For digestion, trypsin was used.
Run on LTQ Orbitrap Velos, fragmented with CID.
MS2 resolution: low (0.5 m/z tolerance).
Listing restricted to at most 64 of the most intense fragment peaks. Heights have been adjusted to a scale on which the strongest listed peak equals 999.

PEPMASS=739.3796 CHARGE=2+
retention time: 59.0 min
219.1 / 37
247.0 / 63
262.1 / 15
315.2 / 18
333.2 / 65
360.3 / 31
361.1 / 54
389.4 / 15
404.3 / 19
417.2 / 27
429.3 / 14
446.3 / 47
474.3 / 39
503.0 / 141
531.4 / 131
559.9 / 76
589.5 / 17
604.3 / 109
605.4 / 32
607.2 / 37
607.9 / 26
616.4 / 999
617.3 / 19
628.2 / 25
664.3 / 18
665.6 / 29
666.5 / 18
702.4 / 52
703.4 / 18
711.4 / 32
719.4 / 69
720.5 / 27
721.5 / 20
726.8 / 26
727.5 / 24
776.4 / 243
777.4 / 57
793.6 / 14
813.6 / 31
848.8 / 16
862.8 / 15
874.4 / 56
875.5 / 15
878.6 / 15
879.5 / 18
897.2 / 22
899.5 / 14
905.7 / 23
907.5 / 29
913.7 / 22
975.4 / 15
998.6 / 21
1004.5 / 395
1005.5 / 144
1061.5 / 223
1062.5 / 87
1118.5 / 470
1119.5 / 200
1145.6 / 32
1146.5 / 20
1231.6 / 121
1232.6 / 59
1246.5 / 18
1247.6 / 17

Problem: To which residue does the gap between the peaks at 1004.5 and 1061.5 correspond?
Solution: The residue matching the gap of 57.0 is glycine (G), residue mass 57.0.

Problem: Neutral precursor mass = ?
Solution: First m/z − 1.00728, then × 2: 1476.745 Da.

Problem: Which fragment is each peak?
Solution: 333.2 (y_3), 604.3 (y_6), 719.4 (y_7), 776.4 (y_8), 907.5 (y_9), 1004.5 (y_10), 503.0 (y_10^2), 1061.5 (y_11), 531.4 (y_11^2), 1118.5 (y_12), 559.9 (y_12^2), 1231.6 (y_13), 616.4 (y_13^2), 247.0 (b_2), 360.3 (b_3), 417.2 (b_4), 474.3 (b_5), 702.4 (b_7), 874.4 (b_9), 975.4 (b_10), 1145.6 (b_12), 219.1 (a_2), 605.4 (y_6 iso1), 703.4 (b_7 iso1), 720.5 (y_7 iso1), 777.4 (y_8 iso1), 875.5 (b_9 iso1), 1005.5 (y_10 iso1), 1062.5 (y_11 iso1), 1119.5 (y_12 iso1), 1146.5 (b_12 iso1), 1232.6 (y_13 iso1)

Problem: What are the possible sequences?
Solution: {"FVIGGPMGDTGLTGR": "99%"}